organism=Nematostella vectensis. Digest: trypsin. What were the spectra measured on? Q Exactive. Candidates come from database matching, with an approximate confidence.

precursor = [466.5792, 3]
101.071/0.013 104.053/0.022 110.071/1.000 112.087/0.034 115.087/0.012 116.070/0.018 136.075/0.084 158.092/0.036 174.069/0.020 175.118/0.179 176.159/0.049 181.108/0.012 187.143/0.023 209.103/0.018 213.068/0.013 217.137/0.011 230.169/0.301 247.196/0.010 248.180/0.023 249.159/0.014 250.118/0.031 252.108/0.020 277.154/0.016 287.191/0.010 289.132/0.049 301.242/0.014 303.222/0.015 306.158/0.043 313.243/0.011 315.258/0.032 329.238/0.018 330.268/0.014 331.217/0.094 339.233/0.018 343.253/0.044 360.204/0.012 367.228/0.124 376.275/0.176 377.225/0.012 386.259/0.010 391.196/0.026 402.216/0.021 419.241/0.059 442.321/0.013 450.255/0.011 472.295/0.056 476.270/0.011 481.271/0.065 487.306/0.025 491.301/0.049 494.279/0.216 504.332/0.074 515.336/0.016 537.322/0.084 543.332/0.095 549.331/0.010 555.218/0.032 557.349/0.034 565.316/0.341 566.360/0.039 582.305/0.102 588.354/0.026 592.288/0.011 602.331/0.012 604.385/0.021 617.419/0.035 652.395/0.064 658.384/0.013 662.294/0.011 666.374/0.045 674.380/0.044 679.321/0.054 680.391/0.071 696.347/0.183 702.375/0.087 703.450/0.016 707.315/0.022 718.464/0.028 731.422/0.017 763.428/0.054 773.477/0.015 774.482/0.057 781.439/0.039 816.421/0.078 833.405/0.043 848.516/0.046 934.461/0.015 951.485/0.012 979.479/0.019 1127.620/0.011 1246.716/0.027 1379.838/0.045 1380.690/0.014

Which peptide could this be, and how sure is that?
* [TMT6plex]-TYAHNYLMR	high

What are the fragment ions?
M immonium: 104.053
H immonium: 110.071
R-NH3 immonium: 112.087
Y immonium: 136.075
y1-NH3: 158.092
y1: 175.118
int. AH-CO: 181.108
int. AH: 209.103
whole tag: 230.169
int. YL-CO: 249.159
int. HN: 252.108
int. YL: 277.154
y2-NH3: 289.132
a1: 303.222
y2: 306.158
b1: 331.217
int. NYL: 391.196
y3-NH3: 402.216
y3: 419.241
b2-H2O: 476.270
b2: 494.279
a3: 537.322
b3: 565.316
y4: 582.305
a4: 674.380
y5-NH3: 679.321
y5: 696.347
b4: 702.375
b5: 816.421
y6: 833.405
a6: 951.485
b6: 979.479